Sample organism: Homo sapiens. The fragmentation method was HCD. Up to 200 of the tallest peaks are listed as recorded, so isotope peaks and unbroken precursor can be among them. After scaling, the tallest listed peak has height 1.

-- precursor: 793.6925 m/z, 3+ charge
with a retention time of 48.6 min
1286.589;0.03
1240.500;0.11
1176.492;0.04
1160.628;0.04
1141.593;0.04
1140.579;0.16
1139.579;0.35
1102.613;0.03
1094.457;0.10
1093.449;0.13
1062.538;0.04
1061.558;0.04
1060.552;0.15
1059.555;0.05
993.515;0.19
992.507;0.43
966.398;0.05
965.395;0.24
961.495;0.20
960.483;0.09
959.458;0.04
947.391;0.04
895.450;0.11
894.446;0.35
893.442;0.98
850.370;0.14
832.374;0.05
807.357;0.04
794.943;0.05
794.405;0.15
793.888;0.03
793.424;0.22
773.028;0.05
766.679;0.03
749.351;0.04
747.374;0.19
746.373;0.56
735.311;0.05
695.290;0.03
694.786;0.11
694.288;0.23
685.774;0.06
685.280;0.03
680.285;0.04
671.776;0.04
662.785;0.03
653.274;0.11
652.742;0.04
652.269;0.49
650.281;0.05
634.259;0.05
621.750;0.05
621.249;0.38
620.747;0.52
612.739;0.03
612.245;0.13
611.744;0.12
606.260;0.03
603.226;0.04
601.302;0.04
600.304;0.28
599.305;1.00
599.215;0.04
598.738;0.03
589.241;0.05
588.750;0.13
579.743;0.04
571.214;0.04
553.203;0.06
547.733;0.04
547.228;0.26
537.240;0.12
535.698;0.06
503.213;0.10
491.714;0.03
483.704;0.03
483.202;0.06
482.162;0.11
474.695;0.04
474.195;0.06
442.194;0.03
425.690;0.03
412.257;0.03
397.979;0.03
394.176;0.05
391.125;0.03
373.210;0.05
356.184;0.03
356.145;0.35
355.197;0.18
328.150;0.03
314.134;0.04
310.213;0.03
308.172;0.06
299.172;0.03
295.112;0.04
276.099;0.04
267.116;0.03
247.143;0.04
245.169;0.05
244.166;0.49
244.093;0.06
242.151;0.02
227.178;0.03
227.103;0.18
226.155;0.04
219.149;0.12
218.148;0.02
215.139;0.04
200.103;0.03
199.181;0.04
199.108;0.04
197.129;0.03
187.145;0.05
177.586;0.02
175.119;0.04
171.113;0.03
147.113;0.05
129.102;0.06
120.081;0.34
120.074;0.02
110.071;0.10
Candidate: VAHNDDPTDQM[Oxidation]FVFFPEEPK - 0.99
Modified residues: oxidation on M11
Matched intensity: 81%
Bonds covered: 15 of 19
From protein: DNA-directed RNA polymerases I, II, and III subunit RPABC1 (POLR2E, P19388)
Protein positions: 62-81
Protein's organism: Homo sapiens
Neutral mass: 2378.056 Da
Annotation: 599.31 (y5), 893.44 (y7), 746.37 (y6), 620.75 (b11^2+), 652.27 (b6), 244.17 (y2), 992.51 (y8), 621.25 (b11^2+ 13C), 1139.58 (y9), 356.15 (internal PEE), 894.45 (y7 13C), 120.08 (Imm-F), 600.30 (y5 13C), 547.23 (b10^2+), 965.40 (b9), 694.29 (b12^2+), 993.52 (y8 13C), 747.37 (y6 13C), 355.20 (y3-H2O), 227.10 (internal PE), 1140.58 (y9 13C), 850.37 (b8), 1093.45 (b10), 612.25 (b11-NH3^2+), 611.74 (b11-H2O^2+), 537.24 (b5), 219.15 (internal FV-CO), 895.45 (y7 13C2), 482.16 (internal HNDD), 653.27 (b6 13C), 694.79 (b12^2+ 13C), 1240.50 (b11), 503.21 (internal FPEE), 1094.46 (b10 13C), 110.07 (Imm-H), 244.09 (internal DQ), 685.77 (b12-NH3^2+), 129.10 (y1-H2O), 474.20 (b9-H2O^2+), 308.17 (b3), 483.20 (b9^2+), 966.40 (b9 13C), 634.26 (b6-H2O), 147.11 (y1), 245.17 (y2 13C), 373.21 (y3), 735.31 (b13-NH3^2+), 621.75 (b11^2+ 13C2), 226.16 (y2-H2O), 314.13 (internal DPT), 601.30 (y5 13C2), 276.10 (internal QM[Oxidation]), 295.11 (internal M[Oxidation]F), 199.11 (internal PT), 1176.49 (b11-CH4SO), 947.39 (b9-H2O), 474.70 (b9-H2O^2+ 13C), 247.14 (internal FV), 547.73 (b10^2+ 13C), 807.36 (y13-NH3^2+), 442.19 (internal PTDQ), 425.69 (b8^2+), 695.29 (b12^2+ 13C2), 356.18 (y3-NH3), 685.28 (b12-H2O^2+), 483.70 (b9^2+ 13C), 267.12 (internal M[Oxidation]F-CO), 171.11 (b2)